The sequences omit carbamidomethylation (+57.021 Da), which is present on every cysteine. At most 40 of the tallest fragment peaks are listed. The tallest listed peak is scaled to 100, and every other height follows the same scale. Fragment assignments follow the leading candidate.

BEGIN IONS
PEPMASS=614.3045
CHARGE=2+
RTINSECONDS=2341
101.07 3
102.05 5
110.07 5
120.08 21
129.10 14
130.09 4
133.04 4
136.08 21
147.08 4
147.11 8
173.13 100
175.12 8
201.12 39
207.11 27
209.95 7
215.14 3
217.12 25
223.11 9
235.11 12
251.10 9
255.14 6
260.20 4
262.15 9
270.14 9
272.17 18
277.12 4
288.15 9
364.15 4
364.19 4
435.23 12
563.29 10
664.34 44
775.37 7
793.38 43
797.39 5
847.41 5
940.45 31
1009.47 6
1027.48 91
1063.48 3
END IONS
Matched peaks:
y1 175.12
y2 272.17
y3 435.23
y4 563.29
y5 664.34
y7 940.45
y8 1027.48
b2 201.12
b3 288.15
y2-NH3 255.14
y8-H2O 1009.47
b3-H2O 270.14
a2 173.13
internal-SF-CO 207.11
internal-SF 235.11
internal-FE 277.12
internal-SFE 364.15
imm. Q 101.07
imm. E 102.05
imm. F 120.08
imm. Y 136.08
Call: SLSFETQYPR - confident
Modifications: none; Elemental formula: C55H82N14O18; Calculated monoisotopic mass: 1226.5932 Da; Mass error: +1.1 ppm; Explained intensity: 74%; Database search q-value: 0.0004; Neutral mass: 1226.594 Da; Stretches of unproven order: S1-L2, F4-E5

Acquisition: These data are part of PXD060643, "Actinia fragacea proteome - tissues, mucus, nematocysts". Material from Actinia fragacea was analysed. Sample conditions: extract: SDT buffer protein extract, trypsin digest. Digested with trypsin. Which instrument? Q Exactive HF.